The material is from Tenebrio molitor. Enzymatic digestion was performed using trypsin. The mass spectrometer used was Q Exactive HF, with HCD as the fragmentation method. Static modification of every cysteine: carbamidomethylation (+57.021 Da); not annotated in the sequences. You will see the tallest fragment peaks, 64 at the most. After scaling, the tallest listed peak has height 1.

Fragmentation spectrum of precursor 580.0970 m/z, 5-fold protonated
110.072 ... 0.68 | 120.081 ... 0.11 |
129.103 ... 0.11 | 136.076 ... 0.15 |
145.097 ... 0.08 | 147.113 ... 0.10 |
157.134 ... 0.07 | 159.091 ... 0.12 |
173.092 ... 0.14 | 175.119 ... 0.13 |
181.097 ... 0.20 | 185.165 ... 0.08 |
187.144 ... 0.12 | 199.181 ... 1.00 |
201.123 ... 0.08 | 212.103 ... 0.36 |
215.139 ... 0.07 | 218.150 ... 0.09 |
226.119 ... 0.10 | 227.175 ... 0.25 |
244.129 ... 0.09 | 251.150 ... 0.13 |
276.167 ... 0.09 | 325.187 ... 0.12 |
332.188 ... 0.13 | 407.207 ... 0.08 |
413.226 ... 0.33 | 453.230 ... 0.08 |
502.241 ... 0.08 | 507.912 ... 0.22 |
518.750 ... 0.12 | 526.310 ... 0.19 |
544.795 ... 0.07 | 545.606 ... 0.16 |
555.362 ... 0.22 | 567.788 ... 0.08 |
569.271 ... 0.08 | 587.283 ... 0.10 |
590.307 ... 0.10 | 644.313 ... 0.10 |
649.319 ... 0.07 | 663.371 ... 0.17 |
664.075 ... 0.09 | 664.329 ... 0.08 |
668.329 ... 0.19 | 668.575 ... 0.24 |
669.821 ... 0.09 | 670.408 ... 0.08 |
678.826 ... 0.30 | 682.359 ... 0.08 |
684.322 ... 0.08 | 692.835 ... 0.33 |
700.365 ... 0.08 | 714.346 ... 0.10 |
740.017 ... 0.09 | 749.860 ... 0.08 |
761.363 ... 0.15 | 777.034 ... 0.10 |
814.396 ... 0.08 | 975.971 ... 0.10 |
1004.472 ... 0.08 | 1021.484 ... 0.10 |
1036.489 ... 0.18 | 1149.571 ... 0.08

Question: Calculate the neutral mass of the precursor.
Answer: Evaluating 5 × (m/z − 1.00728) gives 2895.449 Da.

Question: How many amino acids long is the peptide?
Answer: It contains 24 residues.

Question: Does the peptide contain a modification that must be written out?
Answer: No, none.

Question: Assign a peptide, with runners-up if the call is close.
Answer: LIPNIQHMLSDIHSYLNEDHIHTR
Reliability: 0.99
Lower-ranked matches: none

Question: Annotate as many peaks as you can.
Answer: imm. H 110.07 | imm. Y 136.08 | y1 175.12 | a2 199.18 | LS internal 201.12 | PN internal 212.10 | b2 227.18 | IH internal 251.15 | y2 276.17 | IPN internal 325.19 | y5 2+ 332.19 | y3 413.23 | y8-H2O 2+ 502.24 | y12 3+ 507.91 | y4 526.31 | y13 3+ 545.61 | y9 2+ 567.79 | PNIQH internal 590.31 | y10 2+ 649.32 | y5 663.37 | y11-NH3 2+ 684.32 | y11 2+ 692.84 | y18 3+ 740.02 | y12 2+ 761.36 | y8 1021.48

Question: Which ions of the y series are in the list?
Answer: y1, y2, y3, y4, y5, y8, y9, y10, y11, y12, y13 and y18.

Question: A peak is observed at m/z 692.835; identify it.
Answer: Identity of m/z 692.835: y11 2+ - the last 11 residues (SYLNEDHIHTR), charge 2+.

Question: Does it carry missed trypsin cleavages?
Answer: No.

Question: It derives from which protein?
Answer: Vitellogenin domain-containing protein (GEV33_012923, A0A8J6H863), residues 1730 to 1753; number of other genes with the same peptide: 1.